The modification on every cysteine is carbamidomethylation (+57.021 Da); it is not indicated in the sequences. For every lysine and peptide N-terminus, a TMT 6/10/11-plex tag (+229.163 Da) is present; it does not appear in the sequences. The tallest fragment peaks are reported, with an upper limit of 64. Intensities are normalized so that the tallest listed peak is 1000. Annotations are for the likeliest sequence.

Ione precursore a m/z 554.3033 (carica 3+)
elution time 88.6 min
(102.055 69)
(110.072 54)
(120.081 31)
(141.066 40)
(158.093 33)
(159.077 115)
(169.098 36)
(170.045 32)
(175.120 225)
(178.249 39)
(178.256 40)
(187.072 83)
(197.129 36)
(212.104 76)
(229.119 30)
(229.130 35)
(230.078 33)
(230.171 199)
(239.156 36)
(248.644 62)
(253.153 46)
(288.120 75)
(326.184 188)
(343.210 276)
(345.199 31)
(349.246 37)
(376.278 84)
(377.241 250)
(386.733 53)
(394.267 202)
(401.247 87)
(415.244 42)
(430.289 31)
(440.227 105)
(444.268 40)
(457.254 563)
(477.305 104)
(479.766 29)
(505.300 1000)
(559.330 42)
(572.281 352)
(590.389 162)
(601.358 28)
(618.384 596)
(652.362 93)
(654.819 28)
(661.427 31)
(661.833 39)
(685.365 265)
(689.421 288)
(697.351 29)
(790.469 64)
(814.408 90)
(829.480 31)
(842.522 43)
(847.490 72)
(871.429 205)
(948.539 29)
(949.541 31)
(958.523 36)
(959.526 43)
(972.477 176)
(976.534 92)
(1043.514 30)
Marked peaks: Imm-F = 120.081 | int TG-H2O = 141.066 | y1-NH3 = 158.093 | int TG = 159.077 | int PA = 169.098 | y1 = 175.120 | int GQ[Deamidated] = 187.072 | int NP = 212.104 | int LD = 229.119 | y4 2+ = 229.130 | int DN = 230.078 | tag ion = 230.171 | int TGQ[Deamidated] = 288.120 | y3-NH3 = 326.184 | y3 = 343.210 | a1 = 349.246 | b1 = 377.241 | y4-NH3 = 440.227 | y4 = 457.254 | a2 = 477.305 | b2 = 505.300 | y5 = 572.281 | a3 = 590.389 | b3-NH3 = 601.358 | b3 = 618.384 | a4 = 661.427 | y6 = 685.365 | b4 = 689.421 | b5 = 790.469 | y7 = 814.408 | b6-H2O = 829.480 | b6 = 847.490 | y8 = 871.429 | a7 = 948.539 | a7 isotope = 949.541 | b7-H2O = 958.523 | b7-H2O isotope = 959.526 | y9 = 972.477 | b7 = 976.534 | y10 = 1043.514
Potential peptides: {"FQLATGQ[Deamidated]LDNPAR": "very high"}
Formula: C70[13C]4H118N19[15N]O23
Theoretical neutral mass: 1659.8783 Da
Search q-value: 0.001
From protein: Large ribosomal subunit protein uL29 (rpmC, B8G1X4)
Organism: Desulfitobacterium hafniense
Observed mass: 1659.888 Da
Order not fixed by the main ion series: P11-A12

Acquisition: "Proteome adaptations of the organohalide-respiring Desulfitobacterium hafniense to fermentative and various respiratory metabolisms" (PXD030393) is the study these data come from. Organism: Desulfitobacterium hafniense DCB-2. The proteins had been digested by trypsin. These are HCD spectra acquired on Orbitrap Fusion Lumos.